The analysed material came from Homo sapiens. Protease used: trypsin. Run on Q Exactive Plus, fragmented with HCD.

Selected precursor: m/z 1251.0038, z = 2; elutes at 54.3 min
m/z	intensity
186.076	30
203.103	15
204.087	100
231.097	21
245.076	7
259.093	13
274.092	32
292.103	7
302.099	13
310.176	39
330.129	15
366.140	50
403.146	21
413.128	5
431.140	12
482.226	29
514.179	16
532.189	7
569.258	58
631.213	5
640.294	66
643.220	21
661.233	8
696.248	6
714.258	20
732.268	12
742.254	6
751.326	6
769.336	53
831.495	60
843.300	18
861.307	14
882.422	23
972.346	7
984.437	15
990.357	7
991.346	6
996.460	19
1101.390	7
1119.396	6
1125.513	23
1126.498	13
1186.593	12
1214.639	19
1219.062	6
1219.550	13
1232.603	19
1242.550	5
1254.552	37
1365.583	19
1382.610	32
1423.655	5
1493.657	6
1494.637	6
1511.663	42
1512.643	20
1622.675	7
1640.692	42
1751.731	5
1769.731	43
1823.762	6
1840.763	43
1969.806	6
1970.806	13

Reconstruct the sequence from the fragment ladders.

With a charge of 2+, the precursor at m/z 1251.0038 amounts to 2499.993 Da as a neutral molecule.

y series | from C-terminus | start H2O + H+ (19.018):
y2 310.176: +291.158 = possibly K + Y
y4 482.226: +172.050 = possibly D + G
y5 569.258: +87.032 = S
y6 640.294: +71.036 = A
y7 769.336: +129.042 = E
y8 882.422: +113.086 = L/I
y9 996.460: +114.038 = N
y10 1125.513: +129.053 = E
y11 1254.552: +129.039 = E
y12 1382.610: +128.058 = Q
y13 1511.663: +129.053 = E
y14 1640.692: +129.029 = E
y15 1769.731: +129.039 = E
y16 1840.763: +71.032 = A
y17 1969.806: +129.043 = E
Gap from the last y ion to MH+: 531.19 = a stretch that the mass alone does not identify

b ladder from the N-terminus, baseline proton = 1.007:
b2 231.097: +230.090 = possibly E + T, or M + V
b4 403.146: +172.049 = possibly D + G
b5 532.189: +129.043 = E
b6 661.233: +129.044 = E
b7 732.268: +71.035 = A
b8 861.307: +129.039 = E
b9 990.357: +129.050 = E
b10 1119.396: +129.039 = E

So far the sequence reads <gap 230.090><gap 172.049>EEAEEEQEENLEAS<gap 172.050><gap 291.158>, with masses in place of the unread parts. Each L may be isoleucine.

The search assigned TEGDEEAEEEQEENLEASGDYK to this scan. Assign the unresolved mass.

Gap 230.090 -> TE (230.090)
Gap 172.049 -> GD (172.048)
Gap 172.050 -> GD (172.048)
Gap 291.158 -> YK (291.158)
Whole peptide: calculated 2499.989 Da, measured 2499.993.

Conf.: almost certain, 99%
Marked peaks: y6 (640.294) | y5 (569.258) | y7 (769.336) | y16 (1840.763) | y15 (1769.731) | y14 (1640.692) | y13 (1511.663) | y2 (310.176) | y11 (1254.552) | y12 (1382.610) | y4 (482.226) | y8 (882.422) | y10 (1125.513) | b2 (231.097) | b4 (403.146) | b6-H2O (643.220) | b7-H2O (714.258) | y12-NH3 (1365.583) | y9 (996.460) | b8-H2O (843.300) | b5-H2O (514.179) | a2 (203.103) | int(EEA) (330.129) | b8 (861.307) | int(EE) (259.093) | y17 isotope (1970.806) | int(EGD) (302.099) | b7 (732.268) | int(EGDE) (431.140) | b6 (661.233) | b5 (532.189) | b9-H2O (972.346) | b10-H2O (1101.390) | y14-H2O (1622.675) | int(DE) (245.076) | b9 (990.357) | b10 (1119.396) | y17 (1969.806) | y13-NH3 (1494.637) | y16-NH3 (1823.762) | y7-H2O (751.326) | y13-H2O (1493.657) | y15-H2O (1751.731)